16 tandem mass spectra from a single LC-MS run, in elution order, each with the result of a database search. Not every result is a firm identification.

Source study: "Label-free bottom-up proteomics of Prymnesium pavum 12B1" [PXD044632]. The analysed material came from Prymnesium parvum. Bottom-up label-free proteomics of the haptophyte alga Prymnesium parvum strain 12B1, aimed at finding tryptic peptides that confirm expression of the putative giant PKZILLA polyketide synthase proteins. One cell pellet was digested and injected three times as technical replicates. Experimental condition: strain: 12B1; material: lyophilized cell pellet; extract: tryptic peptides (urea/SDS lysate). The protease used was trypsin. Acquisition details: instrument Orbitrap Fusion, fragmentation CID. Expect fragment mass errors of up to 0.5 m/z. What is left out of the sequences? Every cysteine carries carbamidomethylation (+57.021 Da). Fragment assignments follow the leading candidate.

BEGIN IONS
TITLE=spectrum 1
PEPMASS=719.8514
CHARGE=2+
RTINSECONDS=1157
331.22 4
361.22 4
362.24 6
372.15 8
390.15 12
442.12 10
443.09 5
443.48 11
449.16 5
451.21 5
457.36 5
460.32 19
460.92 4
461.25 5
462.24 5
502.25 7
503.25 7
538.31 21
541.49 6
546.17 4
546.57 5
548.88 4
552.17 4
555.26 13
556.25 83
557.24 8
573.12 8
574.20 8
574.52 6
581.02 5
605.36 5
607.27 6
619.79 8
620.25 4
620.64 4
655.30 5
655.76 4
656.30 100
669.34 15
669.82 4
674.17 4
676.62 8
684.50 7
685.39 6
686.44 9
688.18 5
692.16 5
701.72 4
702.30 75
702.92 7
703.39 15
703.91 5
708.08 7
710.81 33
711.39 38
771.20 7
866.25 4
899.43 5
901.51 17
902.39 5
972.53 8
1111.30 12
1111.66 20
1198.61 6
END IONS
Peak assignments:
556.25 → y5
710.81 → precursor-H2O(2+)
538.31 → y5-H2O
442.12 → y4
557.24 → y5 13C
607.27 → b6-NH3
866.25 → b9-NH3
First choice: SSPSQHSTANVAPR (20%); or SRKHDELHDSSK (5%)

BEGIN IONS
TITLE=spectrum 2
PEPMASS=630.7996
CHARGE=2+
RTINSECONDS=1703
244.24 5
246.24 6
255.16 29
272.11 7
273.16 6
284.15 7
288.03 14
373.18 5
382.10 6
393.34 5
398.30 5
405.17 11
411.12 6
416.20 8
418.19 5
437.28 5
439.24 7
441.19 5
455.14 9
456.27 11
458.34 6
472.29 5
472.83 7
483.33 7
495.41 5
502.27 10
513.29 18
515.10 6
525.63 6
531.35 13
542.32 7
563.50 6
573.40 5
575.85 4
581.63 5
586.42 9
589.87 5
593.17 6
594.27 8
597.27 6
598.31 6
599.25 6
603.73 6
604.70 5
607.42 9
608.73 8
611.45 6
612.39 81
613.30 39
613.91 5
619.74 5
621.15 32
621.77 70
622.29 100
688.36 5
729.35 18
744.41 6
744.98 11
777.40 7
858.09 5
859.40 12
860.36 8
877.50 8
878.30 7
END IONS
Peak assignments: none
First choice: unassigned

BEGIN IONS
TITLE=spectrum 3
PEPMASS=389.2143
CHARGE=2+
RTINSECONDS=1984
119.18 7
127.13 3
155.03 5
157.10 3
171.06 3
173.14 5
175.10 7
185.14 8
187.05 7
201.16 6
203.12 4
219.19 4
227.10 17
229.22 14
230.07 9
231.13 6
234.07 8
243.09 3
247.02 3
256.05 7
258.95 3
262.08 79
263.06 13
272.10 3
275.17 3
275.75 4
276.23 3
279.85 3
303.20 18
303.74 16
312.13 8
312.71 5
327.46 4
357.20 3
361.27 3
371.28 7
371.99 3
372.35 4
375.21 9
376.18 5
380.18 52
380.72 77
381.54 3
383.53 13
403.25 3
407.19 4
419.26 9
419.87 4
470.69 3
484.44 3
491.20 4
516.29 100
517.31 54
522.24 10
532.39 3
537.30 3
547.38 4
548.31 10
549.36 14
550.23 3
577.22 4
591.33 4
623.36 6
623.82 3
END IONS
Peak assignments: none
First choice: unassigned

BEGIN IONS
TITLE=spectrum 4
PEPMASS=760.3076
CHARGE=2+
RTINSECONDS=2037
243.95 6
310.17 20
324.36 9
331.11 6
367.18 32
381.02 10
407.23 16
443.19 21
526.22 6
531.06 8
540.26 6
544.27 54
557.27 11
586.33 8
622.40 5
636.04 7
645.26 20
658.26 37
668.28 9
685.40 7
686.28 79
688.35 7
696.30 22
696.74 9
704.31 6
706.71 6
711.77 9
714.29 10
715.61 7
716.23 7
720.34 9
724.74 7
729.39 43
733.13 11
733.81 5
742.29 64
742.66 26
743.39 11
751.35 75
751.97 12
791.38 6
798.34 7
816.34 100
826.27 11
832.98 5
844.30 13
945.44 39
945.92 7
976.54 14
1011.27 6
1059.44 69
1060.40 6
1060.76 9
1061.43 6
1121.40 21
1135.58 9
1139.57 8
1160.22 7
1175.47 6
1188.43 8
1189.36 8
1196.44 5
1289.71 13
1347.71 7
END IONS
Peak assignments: none
First choice: unidentified

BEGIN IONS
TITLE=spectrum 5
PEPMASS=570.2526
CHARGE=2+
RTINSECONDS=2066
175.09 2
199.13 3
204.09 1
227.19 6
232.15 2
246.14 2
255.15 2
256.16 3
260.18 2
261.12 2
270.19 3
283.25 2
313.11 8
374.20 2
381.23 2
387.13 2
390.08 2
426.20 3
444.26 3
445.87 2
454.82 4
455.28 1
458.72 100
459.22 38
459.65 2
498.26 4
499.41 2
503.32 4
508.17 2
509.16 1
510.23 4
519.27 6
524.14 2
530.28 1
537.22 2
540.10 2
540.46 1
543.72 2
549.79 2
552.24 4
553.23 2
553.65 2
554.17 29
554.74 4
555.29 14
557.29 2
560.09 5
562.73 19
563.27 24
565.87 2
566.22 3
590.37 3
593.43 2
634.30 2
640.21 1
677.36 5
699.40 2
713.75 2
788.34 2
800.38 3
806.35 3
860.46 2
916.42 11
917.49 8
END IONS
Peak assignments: none
First choice: unidentified

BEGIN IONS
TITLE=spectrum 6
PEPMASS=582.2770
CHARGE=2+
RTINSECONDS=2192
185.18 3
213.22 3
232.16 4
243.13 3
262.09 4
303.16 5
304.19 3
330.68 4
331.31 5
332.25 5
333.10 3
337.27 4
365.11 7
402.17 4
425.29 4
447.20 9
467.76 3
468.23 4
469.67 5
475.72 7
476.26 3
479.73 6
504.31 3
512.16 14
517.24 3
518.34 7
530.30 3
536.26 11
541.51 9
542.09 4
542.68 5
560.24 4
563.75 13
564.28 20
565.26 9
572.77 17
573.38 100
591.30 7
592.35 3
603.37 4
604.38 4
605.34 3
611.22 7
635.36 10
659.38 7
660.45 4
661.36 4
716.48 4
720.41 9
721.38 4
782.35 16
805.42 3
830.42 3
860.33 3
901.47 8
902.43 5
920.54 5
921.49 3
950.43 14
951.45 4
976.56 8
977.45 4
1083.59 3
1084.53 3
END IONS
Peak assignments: none
First choice: no confident match

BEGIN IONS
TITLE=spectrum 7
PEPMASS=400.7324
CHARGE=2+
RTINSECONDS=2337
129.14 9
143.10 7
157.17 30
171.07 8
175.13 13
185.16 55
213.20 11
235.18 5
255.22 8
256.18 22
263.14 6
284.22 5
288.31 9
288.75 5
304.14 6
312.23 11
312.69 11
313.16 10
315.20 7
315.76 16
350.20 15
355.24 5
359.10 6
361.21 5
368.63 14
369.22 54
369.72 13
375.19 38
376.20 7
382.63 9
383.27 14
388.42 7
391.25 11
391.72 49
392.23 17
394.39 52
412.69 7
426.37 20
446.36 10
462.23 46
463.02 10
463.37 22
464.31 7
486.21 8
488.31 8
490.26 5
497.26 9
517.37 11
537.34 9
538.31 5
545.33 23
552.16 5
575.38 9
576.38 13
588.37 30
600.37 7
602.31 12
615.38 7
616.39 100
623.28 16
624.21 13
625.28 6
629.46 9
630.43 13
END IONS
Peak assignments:
616.39 → y6
185.16 → b2
391.72 → precursor-H2O(2+)
375.19 → y3
157.17 → a2
545.33 → y5
256.18 → b3
426.37 → b5
175.13 → y1
497.26 → b6
488.31 → y4
376.20 → y3 13C
304.14 → y2
First choice: ALAGLAER (90%)

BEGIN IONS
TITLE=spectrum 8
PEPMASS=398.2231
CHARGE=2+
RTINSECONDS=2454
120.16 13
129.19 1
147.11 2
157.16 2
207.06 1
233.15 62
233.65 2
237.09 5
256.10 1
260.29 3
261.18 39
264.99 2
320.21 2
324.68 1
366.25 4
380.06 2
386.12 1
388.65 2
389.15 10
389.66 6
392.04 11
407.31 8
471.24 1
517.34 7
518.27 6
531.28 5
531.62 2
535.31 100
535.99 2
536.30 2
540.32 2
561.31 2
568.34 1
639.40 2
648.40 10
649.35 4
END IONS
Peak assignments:
535.31 → y5
233.15 → a2
261.18 → b2
120.16 → F immonium
648.40 → y6
389.15 → precursor-H2O(2+)
517.34 → y5-H2O
649.35 → b6
260.29 → y2
536.30 → b5
147.11 → y1
First choice: M[+15.9949]IFAGIK (80%)

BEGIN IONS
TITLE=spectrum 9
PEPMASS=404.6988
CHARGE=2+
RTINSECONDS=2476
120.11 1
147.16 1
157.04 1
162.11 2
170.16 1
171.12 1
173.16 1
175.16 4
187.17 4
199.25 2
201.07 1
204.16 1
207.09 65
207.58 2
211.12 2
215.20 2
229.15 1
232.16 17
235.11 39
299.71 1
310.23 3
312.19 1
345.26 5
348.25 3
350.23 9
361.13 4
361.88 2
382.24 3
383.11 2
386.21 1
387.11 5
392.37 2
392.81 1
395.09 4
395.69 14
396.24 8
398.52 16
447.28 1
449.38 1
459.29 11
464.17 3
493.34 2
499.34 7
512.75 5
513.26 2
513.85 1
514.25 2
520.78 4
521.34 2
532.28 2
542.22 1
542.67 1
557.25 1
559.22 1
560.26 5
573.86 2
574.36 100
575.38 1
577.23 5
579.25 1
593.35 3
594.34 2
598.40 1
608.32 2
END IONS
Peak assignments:
574.36 → y5
207.09 → a2
235.11 → b2
232.16 → y2
395.69 → precursor-H2O(2+)
459.29 → y4
350.23 → b3
345.26 → y3
560.26 → b5-NH3
577.23 → b5
175.16 → y1
464.17 → b4
215.20 → y2-NH3
575.38 → y5 13C
First choice: SFDNLGR (90%)

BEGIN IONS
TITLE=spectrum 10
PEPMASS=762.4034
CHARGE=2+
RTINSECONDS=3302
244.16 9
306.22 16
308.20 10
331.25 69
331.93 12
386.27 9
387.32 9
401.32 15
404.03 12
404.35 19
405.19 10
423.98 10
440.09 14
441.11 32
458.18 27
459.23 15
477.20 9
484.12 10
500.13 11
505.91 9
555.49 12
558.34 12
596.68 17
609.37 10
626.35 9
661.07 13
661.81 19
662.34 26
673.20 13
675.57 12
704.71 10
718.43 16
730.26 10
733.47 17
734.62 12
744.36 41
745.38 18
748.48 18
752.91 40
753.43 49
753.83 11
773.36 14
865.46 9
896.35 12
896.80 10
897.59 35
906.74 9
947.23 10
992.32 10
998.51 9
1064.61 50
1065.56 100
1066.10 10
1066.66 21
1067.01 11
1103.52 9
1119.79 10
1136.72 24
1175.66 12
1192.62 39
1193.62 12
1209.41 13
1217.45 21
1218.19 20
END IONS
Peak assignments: none
First choice: no reliable match

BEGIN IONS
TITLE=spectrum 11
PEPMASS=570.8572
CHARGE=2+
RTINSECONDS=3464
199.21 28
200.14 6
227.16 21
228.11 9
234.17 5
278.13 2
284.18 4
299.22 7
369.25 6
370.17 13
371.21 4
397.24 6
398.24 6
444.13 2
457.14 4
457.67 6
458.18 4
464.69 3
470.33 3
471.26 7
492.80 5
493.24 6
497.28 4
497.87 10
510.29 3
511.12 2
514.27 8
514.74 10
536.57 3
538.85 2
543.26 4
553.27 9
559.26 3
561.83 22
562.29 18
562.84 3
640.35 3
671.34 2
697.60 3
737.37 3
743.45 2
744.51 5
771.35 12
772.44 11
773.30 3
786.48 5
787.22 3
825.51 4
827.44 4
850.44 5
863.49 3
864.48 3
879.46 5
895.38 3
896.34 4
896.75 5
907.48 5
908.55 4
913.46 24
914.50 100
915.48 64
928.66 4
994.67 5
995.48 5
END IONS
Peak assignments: none
First choice: unassigned

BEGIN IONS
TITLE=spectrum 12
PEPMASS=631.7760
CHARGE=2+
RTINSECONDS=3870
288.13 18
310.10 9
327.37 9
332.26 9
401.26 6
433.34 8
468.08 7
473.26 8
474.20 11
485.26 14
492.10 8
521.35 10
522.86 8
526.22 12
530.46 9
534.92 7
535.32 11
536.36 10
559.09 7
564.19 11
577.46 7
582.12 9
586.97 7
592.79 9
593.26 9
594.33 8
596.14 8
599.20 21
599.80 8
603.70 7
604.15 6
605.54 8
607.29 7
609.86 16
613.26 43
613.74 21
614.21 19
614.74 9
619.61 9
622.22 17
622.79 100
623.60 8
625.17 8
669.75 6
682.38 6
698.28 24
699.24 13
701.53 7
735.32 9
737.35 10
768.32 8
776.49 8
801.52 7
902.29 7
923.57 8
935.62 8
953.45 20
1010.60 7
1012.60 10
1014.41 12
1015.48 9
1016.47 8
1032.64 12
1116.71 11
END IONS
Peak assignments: none
First choice: not identified

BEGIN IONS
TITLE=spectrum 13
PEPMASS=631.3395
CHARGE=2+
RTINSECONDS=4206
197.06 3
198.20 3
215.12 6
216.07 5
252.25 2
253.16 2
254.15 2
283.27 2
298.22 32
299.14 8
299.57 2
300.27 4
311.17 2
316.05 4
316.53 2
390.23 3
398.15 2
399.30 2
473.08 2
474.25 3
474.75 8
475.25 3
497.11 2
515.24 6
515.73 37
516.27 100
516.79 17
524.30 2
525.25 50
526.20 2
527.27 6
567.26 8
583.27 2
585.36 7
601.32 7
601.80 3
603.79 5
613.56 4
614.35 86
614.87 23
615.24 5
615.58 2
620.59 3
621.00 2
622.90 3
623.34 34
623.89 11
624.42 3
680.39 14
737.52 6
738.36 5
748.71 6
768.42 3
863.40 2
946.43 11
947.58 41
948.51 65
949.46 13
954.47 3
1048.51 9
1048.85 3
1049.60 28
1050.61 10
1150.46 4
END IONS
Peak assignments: none
First choice: no peptide assigned

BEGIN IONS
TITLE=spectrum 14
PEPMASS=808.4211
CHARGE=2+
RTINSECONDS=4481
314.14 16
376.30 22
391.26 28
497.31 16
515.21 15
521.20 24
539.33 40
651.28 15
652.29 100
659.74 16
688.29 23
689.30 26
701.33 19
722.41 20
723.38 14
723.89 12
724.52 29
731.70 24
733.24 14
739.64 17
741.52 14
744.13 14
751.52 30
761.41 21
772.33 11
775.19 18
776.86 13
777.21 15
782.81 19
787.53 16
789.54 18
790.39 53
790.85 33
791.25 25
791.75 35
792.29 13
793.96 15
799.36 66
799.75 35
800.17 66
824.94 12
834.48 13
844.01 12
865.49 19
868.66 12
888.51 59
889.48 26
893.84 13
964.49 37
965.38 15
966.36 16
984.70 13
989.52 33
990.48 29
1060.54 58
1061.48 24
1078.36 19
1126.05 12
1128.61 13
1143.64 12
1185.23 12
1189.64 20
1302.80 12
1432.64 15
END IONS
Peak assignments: none
First choice: none found

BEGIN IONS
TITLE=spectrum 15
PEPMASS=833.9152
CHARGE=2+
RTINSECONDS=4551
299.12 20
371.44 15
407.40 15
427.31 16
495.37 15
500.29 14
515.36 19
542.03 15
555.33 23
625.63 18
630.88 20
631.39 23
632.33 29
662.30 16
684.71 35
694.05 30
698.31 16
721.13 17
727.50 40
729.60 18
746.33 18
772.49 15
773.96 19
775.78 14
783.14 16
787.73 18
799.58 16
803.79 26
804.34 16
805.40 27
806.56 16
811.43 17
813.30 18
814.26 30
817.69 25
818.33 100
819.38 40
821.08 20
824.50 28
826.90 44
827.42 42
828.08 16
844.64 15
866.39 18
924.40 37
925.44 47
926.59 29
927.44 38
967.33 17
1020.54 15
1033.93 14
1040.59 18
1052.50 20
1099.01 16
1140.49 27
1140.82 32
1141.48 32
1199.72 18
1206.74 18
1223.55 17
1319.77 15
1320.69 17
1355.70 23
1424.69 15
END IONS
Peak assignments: none
First choice: none found

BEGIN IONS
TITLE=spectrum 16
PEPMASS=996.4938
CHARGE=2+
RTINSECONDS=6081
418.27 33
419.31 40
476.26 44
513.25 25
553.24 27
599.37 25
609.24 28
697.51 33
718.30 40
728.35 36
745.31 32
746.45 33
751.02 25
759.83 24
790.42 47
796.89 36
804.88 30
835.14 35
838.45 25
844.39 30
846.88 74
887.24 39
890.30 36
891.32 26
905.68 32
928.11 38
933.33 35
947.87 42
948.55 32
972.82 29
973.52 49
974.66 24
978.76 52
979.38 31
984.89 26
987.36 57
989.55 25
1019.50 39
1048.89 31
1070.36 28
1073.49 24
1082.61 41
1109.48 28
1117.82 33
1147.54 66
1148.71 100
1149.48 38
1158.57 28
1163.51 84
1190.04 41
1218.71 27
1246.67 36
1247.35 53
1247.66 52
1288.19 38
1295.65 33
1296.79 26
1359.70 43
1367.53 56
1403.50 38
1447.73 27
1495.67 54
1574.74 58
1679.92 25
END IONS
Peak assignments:
1163.51 → y11
987.36 → precursor-H2O(2+)
1367.53 → y13
1495.67 → y15
476.26 → y5
718.30 → y7
419.31 → y4
1403.50 → b14
804.88 → y16(2+)
989.55 → b10
1679.92 → y17
First choice: NVVALGAGFCDGLELGGNTK (95%)